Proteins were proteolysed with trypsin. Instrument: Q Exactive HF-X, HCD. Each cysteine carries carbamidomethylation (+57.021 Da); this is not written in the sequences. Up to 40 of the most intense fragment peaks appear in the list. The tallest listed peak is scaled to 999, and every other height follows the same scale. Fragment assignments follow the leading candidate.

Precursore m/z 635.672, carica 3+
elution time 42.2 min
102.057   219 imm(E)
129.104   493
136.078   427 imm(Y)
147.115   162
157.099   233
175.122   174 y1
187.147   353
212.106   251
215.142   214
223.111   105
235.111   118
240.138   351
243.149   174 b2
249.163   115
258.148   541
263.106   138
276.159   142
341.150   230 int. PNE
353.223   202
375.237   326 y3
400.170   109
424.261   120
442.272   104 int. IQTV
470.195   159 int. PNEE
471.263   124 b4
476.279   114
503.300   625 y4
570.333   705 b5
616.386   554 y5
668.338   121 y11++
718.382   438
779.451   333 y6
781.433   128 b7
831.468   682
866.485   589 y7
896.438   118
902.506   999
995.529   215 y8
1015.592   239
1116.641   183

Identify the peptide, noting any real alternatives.
* NKIDVPNEESYIQTVR (very strong)

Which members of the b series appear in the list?
b2, b4, b5 and b7.

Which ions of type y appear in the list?
y1, y3, y4, y5, y6, y7, y8 and y11.